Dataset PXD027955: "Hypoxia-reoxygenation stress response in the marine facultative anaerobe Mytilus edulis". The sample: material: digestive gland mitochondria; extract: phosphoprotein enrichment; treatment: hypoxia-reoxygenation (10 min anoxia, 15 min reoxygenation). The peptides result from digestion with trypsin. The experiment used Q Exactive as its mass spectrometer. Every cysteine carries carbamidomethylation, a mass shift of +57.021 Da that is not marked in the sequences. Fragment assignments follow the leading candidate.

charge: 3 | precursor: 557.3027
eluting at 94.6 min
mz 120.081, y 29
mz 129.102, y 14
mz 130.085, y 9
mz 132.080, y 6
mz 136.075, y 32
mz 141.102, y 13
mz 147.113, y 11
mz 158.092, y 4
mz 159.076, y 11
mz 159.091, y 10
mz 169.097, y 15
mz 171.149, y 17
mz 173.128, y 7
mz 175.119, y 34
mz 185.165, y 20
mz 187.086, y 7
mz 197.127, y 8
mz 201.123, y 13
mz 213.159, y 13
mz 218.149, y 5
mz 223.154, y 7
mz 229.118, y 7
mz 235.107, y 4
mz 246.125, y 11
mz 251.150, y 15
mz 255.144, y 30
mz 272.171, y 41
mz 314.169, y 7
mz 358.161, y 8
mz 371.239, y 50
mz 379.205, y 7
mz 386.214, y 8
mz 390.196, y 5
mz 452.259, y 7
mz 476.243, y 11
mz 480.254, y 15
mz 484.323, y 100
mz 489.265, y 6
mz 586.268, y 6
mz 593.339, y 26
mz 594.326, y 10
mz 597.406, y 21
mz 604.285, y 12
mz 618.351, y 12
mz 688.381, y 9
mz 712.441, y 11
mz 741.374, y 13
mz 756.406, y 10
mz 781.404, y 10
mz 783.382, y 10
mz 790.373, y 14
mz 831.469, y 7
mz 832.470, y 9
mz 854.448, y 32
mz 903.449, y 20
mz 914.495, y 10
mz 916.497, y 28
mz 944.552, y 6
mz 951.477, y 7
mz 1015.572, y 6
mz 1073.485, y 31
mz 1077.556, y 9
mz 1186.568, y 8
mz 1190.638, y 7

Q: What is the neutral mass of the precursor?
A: Applying (m/z − 1.00728) × 3 yields 1668.886 Da.

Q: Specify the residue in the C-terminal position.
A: R, that is, arginine.

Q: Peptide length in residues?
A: Peptide length = 15 residues.

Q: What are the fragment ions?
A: y1 175.12 | y2 272.17 | y3 371.24 | y4 484.32 | y5 597.41 | y8 914.50 | y9 1077.56 | y10 1190.64 | b2 159.08 | b5 480.25 | b6 593.34 | b7 756.41 | b10 1073.49 | b11 1186.57 | y1-17 158.09 | y2-17 255.14 | a5 452.26 | int LV-28 185.17 | int VP 197.13 | int DL-28 201.12 | int LV 213.16 | int LH-28 223.15 | int DL 229.12 | int LH 251.15 | int GALH 379.21 | imm. Y 136.08

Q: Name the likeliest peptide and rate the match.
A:
#1 TGALHLYSDDLLVPR: very high, 99%

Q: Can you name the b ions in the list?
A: b2, b5, b6, b7, b10 and b11.

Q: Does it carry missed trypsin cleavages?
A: None were missed.